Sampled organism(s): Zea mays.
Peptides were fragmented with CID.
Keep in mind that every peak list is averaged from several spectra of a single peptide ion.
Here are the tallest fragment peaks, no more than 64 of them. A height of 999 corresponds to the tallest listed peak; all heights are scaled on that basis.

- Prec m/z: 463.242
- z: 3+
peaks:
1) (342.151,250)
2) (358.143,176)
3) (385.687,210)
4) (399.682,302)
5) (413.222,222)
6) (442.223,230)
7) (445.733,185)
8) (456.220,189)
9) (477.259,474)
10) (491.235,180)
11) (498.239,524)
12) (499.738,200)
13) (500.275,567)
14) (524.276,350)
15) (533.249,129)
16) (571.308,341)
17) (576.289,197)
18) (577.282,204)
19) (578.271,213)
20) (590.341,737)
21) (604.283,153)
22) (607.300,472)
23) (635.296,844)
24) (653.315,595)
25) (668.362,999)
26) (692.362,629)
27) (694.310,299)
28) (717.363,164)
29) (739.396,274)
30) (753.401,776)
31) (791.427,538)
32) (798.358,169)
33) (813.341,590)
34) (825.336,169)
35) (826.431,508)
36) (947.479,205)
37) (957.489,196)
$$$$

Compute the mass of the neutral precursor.
1386.704 Da, the result of (m/z minus 1.00728) times 3.

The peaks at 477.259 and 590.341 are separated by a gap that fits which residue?
gap=113.082; residue=leucine or isoleucine (L/I); residue mass=113.084

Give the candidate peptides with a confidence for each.
GHFVGHYLSATAK
Posterior probability: 99%

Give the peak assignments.
477.259 y5, 590.341 y6, 753.401 y7, 445.733 y8(2+), 947.479 y9, 342.151 b3, 498.239 b5, 635.296 b6, 798.358 b7, 399.682 b7(2+), 456.220 b8(2+), 499.738 b9(2+), 607.300 a6, 358.143 internal GHY